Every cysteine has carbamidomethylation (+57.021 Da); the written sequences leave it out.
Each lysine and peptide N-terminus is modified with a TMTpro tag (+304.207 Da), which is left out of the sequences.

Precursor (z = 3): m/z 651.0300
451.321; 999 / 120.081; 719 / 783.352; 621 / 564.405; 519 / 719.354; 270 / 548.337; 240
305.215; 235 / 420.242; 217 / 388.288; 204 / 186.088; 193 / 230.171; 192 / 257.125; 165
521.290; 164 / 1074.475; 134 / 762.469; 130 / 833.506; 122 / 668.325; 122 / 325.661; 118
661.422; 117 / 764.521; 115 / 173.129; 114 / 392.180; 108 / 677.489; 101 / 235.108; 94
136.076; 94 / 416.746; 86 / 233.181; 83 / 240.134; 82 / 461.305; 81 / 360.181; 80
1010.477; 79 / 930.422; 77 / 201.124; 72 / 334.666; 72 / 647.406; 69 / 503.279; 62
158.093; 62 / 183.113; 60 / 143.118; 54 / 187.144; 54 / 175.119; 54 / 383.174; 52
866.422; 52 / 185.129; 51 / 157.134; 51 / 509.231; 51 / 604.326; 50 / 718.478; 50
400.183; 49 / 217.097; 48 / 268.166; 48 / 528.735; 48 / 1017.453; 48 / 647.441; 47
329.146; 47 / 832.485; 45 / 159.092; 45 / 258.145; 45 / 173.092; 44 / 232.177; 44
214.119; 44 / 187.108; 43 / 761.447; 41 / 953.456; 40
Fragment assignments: imm. F = 120.081; int(LS-CO) = 173.129; int(LS-H2O) = 183.113; int(LS) = 201.124; int(FS-H2O) = 217.097; int(FS) = 235.108; int(SGL-H2O) = 240.134; int(SGL) = 258.145; cleaved tag = 305.215; b1 = 420.242; y1 = 451.321; b2-H2O = 503.279; b2 = 521.290; y2 = 564.405; b3-CH4SO = 604.326; b3 = 668.325; y3 = 677.489; b4-CH4SO = 719.354; y4 = 764.521; b4 = 783.352; b5-CH4SO = 866.422; b5 = 930.422; b6-CH4SO = 953.456; b7-CH4SO = 1010.477; b6 = 1017.453; b7 = 1074.475
Call: DTM[+15.9949]DFSGLSLIK [very strong, 99%]
Mods: oxidation on M3 | Molecular formula: C74[13C]14H145N15[15N]4O27S | Theoretical neutral mass: 1950.0629 Da | Share of listed intensity explained: 62% | Backbone bonds with an ion: 11 of 11 | Taxon: Rattus norvegicus | Order taken from the database: none

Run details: The biological material was derived from Rattus norvegicus. The sample: material: whole brain. Proteins were subjected to digestion with trypsin. Instrument: Orbitrap Fusion; fragmentation: HCD.